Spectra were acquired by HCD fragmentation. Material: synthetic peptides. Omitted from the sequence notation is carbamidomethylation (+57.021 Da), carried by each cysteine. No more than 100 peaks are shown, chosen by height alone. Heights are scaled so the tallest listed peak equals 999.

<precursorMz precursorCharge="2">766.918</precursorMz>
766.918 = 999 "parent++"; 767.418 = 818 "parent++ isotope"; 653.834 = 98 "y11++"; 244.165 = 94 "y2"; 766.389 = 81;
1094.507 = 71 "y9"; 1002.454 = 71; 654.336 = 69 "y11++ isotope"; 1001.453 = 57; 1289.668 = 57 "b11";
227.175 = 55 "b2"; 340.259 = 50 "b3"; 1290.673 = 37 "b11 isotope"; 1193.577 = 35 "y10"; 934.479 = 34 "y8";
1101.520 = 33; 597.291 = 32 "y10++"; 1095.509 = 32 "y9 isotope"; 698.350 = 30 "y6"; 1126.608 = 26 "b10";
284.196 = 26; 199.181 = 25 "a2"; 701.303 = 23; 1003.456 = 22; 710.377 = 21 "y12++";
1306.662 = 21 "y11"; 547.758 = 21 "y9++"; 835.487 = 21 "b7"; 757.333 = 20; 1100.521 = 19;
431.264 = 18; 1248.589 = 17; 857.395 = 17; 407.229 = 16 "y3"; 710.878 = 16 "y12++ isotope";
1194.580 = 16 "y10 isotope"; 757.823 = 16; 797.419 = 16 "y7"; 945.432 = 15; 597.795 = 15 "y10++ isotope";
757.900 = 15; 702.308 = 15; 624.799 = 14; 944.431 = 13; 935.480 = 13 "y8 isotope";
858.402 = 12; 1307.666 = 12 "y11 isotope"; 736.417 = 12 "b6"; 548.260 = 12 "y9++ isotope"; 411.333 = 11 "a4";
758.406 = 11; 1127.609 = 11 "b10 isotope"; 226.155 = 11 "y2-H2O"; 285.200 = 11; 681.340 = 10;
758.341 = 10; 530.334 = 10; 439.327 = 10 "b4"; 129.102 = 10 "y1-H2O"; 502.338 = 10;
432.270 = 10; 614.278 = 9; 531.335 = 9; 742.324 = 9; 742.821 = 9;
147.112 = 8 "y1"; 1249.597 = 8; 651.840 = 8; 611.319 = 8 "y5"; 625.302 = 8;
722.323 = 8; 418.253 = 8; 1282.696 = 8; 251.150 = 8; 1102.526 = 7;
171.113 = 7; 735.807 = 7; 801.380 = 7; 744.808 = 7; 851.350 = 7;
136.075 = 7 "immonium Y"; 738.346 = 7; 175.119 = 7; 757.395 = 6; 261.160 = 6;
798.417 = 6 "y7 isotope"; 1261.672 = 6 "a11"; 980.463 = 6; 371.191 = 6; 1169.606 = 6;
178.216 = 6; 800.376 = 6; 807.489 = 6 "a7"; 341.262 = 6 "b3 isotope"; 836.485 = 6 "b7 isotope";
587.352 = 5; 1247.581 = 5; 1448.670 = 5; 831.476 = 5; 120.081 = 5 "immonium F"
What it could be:
  LLLVCHVSGFYPK (confident, 99%)
Formula: C73H113N17O17S; Monoisotopic mass: 1531.8221 Da; Matched intensity: 79%